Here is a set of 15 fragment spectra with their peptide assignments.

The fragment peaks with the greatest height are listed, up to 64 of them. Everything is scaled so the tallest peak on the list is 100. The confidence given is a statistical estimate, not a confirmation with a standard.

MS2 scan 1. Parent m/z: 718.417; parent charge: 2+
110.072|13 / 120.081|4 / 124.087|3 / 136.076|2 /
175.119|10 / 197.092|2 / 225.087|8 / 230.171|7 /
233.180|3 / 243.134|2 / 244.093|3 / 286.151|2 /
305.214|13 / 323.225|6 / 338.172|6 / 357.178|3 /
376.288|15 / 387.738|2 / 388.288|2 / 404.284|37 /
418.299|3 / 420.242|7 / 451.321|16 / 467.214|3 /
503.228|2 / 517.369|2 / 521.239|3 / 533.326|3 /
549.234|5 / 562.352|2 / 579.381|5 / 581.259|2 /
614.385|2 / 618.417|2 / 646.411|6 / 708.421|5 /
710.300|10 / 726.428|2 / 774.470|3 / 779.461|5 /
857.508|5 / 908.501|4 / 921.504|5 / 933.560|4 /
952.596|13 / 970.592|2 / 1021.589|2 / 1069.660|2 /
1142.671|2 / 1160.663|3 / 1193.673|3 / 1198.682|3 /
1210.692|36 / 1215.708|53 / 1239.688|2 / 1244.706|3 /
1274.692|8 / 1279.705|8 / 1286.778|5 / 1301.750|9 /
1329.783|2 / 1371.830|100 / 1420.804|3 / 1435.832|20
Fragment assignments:
175.119	y1
420.242	b1
533.326	b2
646.411	b3
774.470	b4
921.504	b5
286.151	y2-NH3
726.428	y6-CH4SO
952.596	y8-CH4SO
857.508	b5-CH4SO
970.592	b6-CH4SO
1069.660	b7-CH4SO
618.417	a3
1435.832	p
305.214	tag ion
Top candidate: (+304.21)-DLIQM(+15.99)LVQR
Assignment confidence: fairly high, 90%
Formula: C56[13C]7H111N15[15N]2O18S | Monoisotopic mass: 1434.8189 Da | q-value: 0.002 | Stretches of unproven order: L6-Q8

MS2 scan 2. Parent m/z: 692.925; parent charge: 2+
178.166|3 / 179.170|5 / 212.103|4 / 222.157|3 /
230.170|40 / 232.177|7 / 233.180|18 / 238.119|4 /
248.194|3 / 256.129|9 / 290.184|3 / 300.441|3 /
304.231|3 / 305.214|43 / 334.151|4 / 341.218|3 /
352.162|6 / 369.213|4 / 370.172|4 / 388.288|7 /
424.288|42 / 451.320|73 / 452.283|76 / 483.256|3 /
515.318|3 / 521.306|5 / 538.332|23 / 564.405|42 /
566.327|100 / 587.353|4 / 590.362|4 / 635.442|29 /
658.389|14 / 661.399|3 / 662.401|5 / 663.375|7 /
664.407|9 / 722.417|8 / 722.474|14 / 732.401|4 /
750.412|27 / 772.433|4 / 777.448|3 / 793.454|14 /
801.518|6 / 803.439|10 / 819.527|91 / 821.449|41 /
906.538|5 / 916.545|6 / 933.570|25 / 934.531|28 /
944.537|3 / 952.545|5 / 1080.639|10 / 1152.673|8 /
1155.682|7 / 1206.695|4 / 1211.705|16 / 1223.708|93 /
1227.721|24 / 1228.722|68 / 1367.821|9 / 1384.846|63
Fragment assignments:
451.320	y1
564.405	y2
635.442	y3
722.474	y4
819.527	y5
933.570	y6
452.283	b1
566.327	b2
663.375	b3
750.412	b4
821.449	b5
934.531	b6
801.518	y5-H2O
916.545	y6-NH3
732.401	b4-H2O
803.439	b5-H2O
424.288	a1
538.332	a2
722.417	a4
793.454	a5
906.538	a6
1384.846	p
212.103	internal-NP
238.119	internal-PSA-H2O
256.129	internal-PSA
369.213	internal-PSAL
370.172	internal-NPSA
305.214	tag ion
Top candidate: (+304.21)-FNPSALK(+304.21)
Assignment confidence: high, 99%
Formula: C52[13C]14H107N11[15N]4O16 | Monoisotopic mass: 1383.8371 Da | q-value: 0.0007 | Stretches of unproven order: none

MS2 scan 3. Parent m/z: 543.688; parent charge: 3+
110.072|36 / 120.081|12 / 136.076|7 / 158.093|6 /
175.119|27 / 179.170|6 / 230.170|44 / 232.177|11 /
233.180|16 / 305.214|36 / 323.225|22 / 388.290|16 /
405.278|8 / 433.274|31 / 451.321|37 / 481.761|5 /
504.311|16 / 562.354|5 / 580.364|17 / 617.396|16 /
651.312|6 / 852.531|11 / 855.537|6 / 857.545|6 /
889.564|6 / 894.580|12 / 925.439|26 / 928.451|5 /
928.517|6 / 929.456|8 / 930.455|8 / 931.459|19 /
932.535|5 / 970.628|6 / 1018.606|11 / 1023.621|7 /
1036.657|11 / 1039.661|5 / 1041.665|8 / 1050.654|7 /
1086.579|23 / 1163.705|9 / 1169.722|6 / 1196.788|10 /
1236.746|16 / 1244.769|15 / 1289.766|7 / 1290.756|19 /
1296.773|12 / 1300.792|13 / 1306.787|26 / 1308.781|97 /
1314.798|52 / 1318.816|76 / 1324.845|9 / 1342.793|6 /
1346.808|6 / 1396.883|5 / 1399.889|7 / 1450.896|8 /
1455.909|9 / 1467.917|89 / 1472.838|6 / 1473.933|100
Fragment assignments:
451.321	y1
580.364	y2
504.311	b3
617.396	b4
562.354	y2-H2O
305.214	tag ion
Top candidate: (+304.21)-AAGLK(+304.21)EK(+304.21)
Assignment confidence: fairly high, 85%
Formula: C55[13C]21H132N12[15N]6O19 | Monoisotopic mass: 1628.0443 Da | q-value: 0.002 | Stretches of unproven order: A1-G3

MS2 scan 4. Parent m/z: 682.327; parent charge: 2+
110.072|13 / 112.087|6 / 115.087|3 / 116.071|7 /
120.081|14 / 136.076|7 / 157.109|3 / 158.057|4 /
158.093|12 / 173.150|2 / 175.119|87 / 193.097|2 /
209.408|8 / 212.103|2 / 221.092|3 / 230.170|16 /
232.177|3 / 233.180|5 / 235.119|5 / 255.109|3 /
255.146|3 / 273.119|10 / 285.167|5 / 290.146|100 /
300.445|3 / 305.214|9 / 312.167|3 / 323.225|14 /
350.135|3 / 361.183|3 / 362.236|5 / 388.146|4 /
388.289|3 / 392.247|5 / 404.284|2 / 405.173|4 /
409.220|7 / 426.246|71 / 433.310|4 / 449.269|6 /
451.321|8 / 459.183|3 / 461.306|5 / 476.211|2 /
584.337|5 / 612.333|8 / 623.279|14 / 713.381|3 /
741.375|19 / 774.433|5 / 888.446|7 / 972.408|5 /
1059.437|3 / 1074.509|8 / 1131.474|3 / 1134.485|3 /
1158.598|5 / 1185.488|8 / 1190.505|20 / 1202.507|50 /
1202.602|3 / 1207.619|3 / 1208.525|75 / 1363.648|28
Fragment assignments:
175.119	y1
290.146	y2
405.173	y3
476.211	y4
623.279	y5
972.408	y8
392.247	b1
449.269	b2
612.333	b3
741.375	b4
888.446	b5
1074.509	b7
157.109	y1-H2O
158.093	y1-NH3
273.119	y2-NH3
388.146	y3-NH3
459.183	y4-NH3
584.337	a3
713.381	a4
1363.648	p
193.097	internal-GY-CO
221.092	internal-GY
350.135	internal-GYE
112.087	immonium R-NH3
120.081	immonium F
136.076	immonium Y
305.214	tag ion
Top candidate: (+304.21)-SGYEFADDR
Assignment confidence: high, 99%
Formula: C53[13C]7H87N13[15N]2O21 | Monoisotopic mass: 1362.6376 Da | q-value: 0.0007 | Stretches of unproven order: none

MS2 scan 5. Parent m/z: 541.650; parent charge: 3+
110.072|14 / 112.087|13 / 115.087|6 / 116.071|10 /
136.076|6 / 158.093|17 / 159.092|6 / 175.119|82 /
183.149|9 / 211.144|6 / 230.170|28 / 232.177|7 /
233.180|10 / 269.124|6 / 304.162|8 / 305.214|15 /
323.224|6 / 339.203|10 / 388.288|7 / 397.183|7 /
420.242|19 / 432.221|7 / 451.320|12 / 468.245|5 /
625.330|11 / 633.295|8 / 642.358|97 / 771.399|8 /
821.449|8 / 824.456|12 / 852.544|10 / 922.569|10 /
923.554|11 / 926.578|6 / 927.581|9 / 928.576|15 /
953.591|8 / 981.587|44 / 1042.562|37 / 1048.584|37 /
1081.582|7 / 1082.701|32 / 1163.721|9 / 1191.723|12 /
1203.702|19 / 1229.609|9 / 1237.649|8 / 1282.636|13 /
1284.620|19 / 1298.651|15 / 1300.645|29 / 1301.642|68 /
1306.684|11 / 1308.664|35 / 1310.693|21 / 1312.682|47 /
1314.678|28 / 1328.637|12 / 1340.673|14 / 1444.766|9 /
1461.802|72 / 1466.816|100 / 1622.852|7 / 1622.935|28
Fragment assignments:
175.119	y1
304.162	y2
432.221	y3
642.358	y5
771.399	y6
1203.702	y7
420.242	b1
852.544	b2
981.587	b3
1191.723	b5
158.093	y1-NH3
625.330	y5-NH3
953.591	a3
1163.721	a5
1622.935	p
339.203	internal-PLQ
468.245	internal-EPLQ
112.087	immonium R-NH3
305.214	tag ion
Top candidate: (+304.21)-DK(+304.21)EPLQER
Assignment confidence: high, 99%
Formula: C58[13C]14H121N15[15N]4O22 | Monoisotopic mass: 1621.9285 Da | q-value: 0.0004 | Stretches of unproven order: P4-L5

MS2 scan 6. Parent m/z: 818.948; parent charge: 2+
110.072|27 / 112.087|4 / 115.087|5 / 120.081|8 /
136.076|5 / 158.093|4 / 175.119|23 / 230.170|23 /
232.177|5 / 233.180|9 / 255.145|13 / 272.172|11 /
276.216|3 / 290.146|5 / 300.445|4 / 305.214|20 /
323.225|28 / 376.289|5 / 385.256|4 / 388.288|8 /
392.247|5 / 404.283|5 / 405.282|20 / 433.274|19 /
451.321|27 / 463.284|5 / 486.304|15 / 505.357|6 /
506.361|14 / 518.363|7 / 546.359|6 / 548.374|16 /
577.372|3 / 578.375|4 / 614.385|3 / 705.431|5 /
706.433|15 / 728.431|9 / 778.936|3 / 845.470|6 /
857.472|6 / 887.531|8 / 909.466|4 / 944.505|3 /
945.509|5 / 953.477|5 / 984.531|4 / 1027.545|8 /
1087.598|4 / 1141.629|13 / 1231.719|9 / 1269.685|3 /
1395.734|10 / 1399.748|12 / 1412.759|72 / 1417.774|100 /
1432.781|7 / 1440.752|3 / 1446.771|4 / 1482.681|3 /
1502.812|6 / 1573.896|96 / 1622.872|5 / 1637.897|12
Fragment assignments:
175.119	y1
272.172	y2
385.256	y3
486.304	y4
728.431	y6
857.472	y7
944.505	y8
433.274	b1
546.359	b2
909.466	b5
158.093	y1-NH3
255.145	y2-NH3
1027.545	y9-CH4SO
845.470	b5-CH4SO
1087.598	b7-CH4SO
405.282	a1
518.363	a2
112.087	immonium R-NH3
305.214	tag ion
Top candidate: (+304.21)-QLM(+15.99)SELETLPR
Assignment confidence: high, 99%
Formula: C64[13C]7H122N16[15N]2O23S | Monoisotopic mass: 1635.8826 Da | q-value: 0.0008 | Stretches of unproven order: L6-E7

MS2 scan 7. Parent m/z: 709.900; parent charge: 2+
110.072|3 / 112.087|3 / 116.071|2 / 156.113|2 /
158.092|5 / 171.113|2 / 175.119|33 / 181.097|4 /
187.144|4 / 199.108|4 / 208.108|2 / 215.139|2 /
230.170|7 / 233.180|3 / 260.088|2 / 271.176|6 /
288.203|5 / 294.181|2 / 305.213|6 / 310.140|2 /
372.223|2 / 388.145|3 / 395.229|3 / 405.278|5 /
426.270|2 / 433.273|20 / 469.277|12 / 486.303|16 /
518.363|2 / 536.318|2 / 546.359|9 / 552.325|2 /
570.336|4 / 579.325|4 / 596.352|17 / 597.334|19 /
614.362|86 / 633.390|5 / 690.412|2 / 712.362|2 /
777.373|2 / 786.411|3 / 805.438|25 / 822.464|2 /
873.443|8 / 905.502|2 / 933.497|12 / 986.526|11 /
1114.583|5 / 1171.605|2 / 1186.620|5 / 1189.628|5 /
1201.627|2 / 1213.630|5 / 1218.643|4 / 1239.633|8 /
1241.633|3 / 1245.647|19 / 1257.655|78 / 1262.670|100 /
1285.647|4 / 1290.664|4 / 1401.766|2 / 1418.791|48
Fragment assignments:
175.119	y1
288.203	y2
486.303	y4
614.362	y5
786.411	y7
873.443	y8
986.526	y9
433.273	b1
546.359	b2
633.390	b3
690.412	b4
805.438	b5
933.497	b6
158.092	y1-NH3
271.176	y2-NH3
372.223	y3-NH3
469.277	y4-NH3
596.352	y5-H2O
597.334	y5-NH3
712.362	y6-NH3
405.278	a1
518.363	a2
905.502	a6
1418.791	p
171.113	internal-PT-CO
181.097	internal-PT-H2O
187.144	internal-TI-CO
199.108	internal-PT
215.139	internal-TI
260.088	internal-SGD
388.145	internal-SGDQ
112.087	immonium R-NH3
305.213	tag ion
Top candidate: (+304.21)-QLSGDQPTIR
Assignment confidence: high, 99%
Formula: C54[13C]7H104N16[15N]2O20 | Monoisotopic mass: 1417.7850 Da | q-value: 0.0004 | Stretches of unproven order: P7-T8

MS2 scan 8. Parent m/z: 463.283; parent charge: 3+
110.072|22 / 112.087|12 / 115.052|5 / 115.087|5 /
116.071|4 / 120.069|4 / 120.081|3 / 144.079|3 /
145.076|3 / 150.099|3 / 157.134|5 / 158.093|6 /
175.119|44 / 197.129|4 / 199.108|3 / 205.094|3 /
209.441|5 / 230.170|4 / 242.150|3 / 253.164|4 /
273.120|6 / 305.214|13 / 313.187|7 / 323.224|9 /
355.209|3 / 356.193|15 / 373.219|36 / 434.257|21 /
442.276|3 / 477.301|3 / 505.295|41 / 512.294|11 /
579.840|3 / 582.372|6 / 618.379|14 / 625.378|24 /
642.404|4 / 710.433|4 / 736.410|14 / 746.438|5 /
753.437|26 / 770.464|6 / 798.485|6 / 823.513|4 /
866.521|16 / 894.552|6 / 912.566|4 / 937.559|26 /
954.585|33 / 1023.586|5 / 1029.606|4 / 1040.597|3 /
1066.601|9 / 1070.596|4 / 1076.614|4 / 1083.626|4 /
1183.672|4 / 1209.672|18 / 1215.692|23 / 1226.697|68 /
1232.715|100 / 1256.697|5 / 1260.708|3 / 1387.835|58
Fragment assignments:
175.119	y1
373.219	y3
642.404	y5
770.464	y6
442.276	y7++
954.585	y8
434.257	b1
505.295	b2
618.379	b3
746.438	b4
158.093	y1-NH3
355.209	y3-H2O
356.193	y3-NH3
512.294	y4-NH3
625.378	y5-NH3
753.437	y6-NH3
866.521	y7-NH3
937.559	y8-NH3
477.301	a2
1387.835	p
199.108	internal-PT
242.150	internal-LQ
313.187	internal-ALQ
112.087	immonium R-NH3
305.214	tag ion
Top candidate: (+304.21)-EALQLRPTR
Assignment confidence: high, 99%
Formula: C54[13C]7H107N17[15N]2O17 | Monoisotopic mass: 1386.8268 Da | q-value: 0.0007 | Stretches of unproven order: L5-R6, P7-T8

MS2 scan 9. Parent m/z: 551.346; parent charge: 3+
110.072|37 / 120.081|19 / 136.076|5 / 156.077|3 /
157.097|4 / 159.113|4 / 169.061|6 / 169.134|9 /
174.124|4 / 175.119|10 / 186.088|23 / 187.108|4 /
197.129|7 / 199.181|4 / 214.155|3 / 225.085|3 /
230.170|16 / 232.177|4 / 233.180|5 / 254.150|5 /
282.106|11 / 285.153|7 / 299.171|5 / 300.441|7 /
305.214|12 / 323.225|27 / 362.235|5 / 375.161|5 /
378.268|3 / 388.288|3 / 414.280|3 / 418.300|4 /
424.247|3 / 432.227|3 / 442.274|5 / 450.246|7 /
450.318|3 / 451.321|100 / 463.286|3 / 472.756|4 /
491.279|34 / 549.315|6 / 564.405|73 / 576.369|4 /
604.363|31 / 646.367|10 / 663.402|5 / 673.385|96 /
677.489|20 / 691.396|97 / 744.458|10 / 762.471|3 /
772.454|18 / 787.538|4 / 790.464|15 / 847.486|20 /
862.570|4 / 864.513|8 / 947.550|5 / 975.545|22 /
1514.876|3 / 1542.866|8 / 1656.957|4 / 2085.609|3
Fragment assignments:
451.321	y1
564.405	y2
677.489	y3
862.570	y5
362.235	b1
491.279	b2
604.363	b3
691.396	b4
790.464	b5
847.486	b6
975.545	b7
787.538	y4-H2O
673.385	b4-H2O
772.454	b5-H2O
463.286	a2
576.369	a3
663.402	a4
762.471	a5
947.550	a7
157.097	internal-VG
159.113	internal-SV-CO
186.088	internal-GQ
187.108	internal-SV
299.171	internal-GQL
305.214	tag ion
Top candidate: (+304.21)-GELSVGQLLK(+304.21)
Assignment confidence: high, 99%
Formula: C62[13C]14H132N14[15N]4O21 | Monoisotopic mass: 1651.0166 Da | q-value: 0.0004 | Stretches of unproven order: none

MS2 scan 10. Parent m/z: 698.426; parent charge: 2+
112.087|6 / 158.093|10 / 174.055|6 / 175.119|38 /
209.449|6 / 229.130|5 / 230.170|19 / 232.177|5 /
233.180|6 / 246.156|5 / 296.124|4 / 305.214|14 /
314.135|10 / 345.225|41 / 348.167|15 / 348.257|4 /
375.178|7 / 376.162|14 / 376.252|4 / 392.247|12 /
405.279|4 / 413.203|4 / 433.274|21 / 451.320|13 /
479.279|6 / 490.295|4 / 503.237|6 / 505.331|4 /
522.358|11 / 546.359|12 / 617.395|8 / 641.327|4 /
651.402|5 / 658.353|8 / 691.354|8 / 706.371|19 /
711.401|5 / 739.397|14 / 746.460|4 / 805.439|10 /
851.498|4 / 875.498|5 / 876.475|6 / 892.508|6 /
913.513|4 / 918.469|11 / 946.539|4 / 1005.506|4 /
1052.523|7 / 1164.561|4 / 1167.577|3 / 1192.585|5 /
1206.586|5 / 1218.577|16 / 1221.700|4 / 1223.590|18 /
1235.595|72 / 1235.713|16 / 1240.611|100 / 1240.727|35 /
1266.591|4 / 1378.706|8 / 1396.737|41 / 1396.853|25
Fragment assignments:
451.320	y1
522.358	y2
651.402	y3
433.274	b1
546.359	b2
617.395	b3
505.331	y2-NH3
405.279	a1
305.214	tag ion
Top candidate: (+304.21)-QLAQEAK(+304.21)
Assignment confidence: fairly high, 90%
Formula: C49[13C]14H108N12[15N]4O18 | Monoisotopic mass: 1394.8379 Da | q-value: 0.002 | Stretches of unproven order: none

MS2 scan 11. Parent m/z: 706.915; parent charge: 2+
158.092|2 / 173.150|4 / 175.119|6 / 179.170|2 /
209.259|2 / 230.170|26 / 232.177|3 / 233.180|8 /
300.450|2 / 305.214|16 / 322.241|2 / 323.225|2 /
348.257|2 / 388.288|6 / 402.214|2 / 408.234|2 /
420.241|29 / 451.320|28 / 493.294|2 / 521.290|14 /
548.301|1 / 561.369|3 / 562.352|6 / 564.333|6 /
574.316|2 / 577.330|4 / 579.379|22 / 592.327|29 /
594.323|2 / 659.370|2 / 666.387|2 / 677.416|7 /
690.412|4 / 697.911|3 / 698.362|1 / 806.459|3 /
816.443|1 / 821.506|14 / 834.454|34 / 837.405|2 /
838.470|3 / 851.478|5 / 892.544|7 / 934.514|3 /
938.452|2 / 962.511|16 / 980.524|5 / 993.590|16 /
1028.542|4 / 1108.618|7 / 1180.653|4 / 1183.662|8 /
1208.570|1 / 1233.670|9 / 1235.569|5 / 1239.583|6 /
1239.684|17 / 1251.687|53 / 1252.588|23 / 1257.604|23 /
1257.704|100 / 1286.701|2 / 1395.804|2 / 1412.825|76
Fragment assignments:
451.320	y1
579.379	y2
821.506	y4
892.544	y5
993.590	y6
420.241	b1
521.290	b2
592.327	b3
834.454	b5
962.511	b6
561.369	y2-H2O
562.352	y2-NH3
690.412	y3-H2O
574.316	b3-H2O
816.443	b5-H2O
493.294	a2
564.333	a3
806.459	a5
934.514	a6
697.911	p-H2O++
1412.825	p
305.214	tag ion
Top candidate: (+304.21)-DTALEQK(+304.21)
Assignment confidence: fairly high, 95%
Formula: C49[13C]14H107N11[15N]4O20 | Monoisotopic mass: 1411.8168 Da | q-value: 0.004 | Stretches of unproven order: L4-E5

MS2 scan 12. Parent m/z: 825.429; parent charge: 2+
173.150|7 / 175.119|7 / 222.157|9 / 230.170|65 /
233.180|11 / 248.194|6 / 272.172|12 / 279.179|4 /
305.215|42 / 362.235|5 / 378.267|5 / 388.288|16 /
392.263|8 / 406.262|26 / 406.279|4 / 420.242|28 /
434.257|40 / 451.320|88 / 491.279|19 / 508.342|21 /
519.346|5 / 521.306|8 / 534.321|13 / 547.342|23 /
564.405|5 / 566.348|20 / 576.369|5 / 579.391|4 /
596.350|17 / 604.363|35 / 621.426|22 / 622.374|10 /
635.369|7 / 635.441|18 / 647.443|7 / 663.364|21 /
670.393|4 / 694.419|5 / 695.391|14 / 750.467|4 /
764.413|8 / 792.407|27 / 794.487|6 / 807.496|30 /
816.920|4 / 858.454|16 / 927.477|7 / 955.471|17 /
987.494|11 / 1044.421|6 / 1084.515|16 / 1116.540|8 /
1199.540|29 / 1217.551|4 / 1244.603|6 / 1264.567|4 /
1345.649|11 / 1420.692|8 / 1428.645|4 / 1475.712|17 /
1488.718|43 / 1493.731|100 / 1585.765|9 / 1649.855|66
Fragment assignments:
451.320	y1
566.348	y2
695.391	y3
858.454	y4
987.494	y5
1116.540	y6
1244.603	y7
406.262	b1
534.321	b2
663.364	b3
792.407	b4
955.471	b5
1084.515	b6
1199.540	b7
378.267	a1
635.369	a3
764.413	a4
927.477	a5
816.920	p-NH3++
1649.855	p
305.215	tag ion
Top candidate: (+304.21)-TQEEYEDK(+304.21)
Assignment confidence: high, 99%
Formula: C59[13C]14H114N12[15N]4O26 | Monoisotopic mass: 1648.8441 Da | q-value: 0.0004 | Stretches of unproven order: none

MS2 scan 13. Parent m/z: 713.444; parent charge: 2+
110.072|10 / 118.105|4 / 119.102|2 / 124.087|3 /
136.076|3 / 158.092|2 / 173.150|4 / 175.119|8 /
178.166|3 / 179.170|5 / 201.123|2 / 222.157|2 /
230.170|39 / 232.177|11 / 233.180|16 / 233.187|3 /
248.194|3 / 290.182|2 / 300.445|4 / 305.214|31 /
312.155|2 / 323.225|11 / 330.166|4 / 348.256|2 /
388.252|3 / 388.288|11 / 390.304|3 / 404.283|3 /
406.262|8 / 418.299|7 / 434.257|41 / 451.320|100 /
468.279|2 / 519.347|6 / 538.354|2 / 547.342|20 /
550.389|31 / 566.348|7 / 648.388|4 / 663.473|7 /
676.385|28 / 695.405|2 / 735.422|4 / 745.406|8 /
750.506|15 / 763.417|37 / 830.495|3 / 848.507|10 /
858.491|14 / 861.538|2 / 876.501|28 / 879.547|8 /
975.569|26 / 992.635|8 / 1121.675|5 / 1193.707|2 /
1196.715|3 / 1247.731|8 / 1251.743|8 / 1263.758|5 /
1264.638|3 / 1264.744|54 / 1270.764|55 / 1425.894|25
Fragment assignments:
451.320	y1
550.389	y2
663.473	y3
750.506	y4
879.547	y5
992.635	y6
434.257	b1
547.342	b2
676.385	b3
763.417	b4
876.501	b5
975.569	b6
861.538	y5-H2O
745.406	b4-H2O
858.491	b5-H2O
406.262	a1
519.347	a2
648.388	a3
735.422	a4
848.507	a5
201.123	internal-SI
312.155	internal-IES-H2O
330.166	internal-IES
305.214	tag ion
Top candidate: (+304.21)-EIESIVK(+304.21)
Assignment confidence: high, 99%
Formula: C52[13C]14H114N10[15N]4O19 | Monoisotopic mass: 1424.8736 Da | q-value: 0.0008 | Stretches of unproven order: none

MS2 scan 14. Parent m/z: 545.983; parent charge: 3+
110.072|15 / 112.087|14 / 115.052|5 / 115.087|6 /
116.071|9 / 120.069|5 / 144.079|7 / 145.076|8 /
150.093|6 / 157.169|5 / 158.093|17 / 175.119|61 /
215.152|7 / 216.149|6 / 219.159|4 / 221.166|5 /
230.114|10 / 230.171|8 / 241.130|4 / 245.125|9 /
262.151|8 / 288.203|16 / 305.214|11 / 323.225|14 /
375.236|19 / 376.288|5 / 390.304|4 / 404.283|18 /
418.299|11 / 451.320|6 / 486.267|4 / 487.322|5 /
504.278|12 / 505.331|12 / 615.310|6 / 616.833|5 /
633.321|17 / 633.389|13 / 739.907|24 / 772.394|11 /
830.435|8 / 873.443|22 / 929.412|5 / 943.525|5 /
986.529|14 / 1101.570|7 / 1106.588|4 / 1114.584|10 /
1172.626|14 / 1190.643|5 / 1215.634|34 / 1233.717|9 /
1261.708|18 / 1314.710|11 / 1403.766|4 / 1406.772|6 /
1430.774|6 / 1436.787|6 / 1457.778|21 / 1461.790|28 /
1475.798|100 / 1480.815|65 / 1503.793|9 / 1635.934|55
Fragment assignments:
175.119	y1
262.151	y2
375.236	y3
504.278	y4
633.321	y5
616.833	y10++
404.283	b1
505.331	b2
633.389	b3
1261.708	b8
158.093	y1-NH3
245.125	y2-NH3
486.267	y4-H2O
615.310	y5-H2O
772.394	y6-NH3
873.443	y7-NH3
986.529	y8-NH3
1114.584	y9-NH3
1215.634	y10-NH3
487.322	b2-H2O
376.288	a1
1233.717	a8
1635.934	p
112.087	immonium R-NH3
305.214	tag ion
Top candidate: (+304.21)-VTQLTREELSR
Assignment confidence: high, 99%
Formula: C63[13C]7H123N19[15N]2O23 | Monoisotopic mass: 1634.9276 Da | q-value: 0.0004 | Stretches of unproven order: L4-R6

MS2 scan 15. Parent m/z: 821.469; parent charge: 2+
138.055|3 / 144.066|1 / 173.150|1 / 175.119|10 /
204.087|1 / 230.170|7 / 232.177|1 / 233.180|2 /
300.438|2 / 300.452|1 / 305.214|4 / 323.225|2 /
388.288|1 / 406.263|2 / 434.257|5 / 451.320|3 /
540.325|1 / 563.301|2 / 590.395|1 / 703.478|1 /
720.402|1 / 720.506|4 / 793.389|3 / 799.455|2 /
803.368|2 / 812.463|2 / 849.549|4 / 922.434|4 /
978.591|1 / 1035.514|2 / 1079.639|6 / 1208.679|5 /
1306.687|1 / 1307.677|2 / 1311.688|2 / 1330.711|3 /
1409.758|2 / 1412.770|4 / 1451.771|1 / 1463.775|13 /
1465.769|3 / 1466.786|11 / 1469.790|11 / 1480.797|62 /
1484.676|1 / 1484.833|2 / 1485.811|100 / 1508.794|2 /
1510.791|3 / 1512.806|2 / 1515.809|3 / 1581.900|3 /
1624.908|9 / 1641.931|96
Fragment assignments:
175.119	y1
720.506	y3
849.549	y4
978.591	y5
1079.639	y6
540.325	y6++
1208.679	y7
434.257	b1
563.301	b2
793.389	b4
922.434	b5
1035.514	b6
590.395	y2-NH3
703.478	y3-NH3
406.263	a1
812.463	p-H2O++
1641.931	p
305.214	tag ion
Top candidate: (+304.21)-EETEELK(+304.21)R
Assignment confidence: fairly high, 90%
Formula: C58[13C]14H122N14[15N]4O24 | Monoisotopic mass: 1640.9230 Da | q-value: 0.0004 | Stretches of unproven order: none

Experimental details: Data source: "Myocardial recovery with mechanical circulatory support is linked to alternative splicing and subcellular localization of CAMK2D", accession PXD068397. The sample was obtained from Homo sapiens. Heart tissue reduced/alkylated (TCEP, chloroacetamide), SP3 Lys-C/trypsin digestion, TiO2 then Fe-NTA phosphopeptide enrichment, TMTpro labelling, high-pH reversed-phase fractionation into 12 fractions, nanoLC C18 on Q Exactive HF-X, DDA top15 HCD. The proteins were cleaved with trypsin. The measurements were made on Q Exactive HF-X. Charge deconvolution was applied to those fragments whose charge was readable.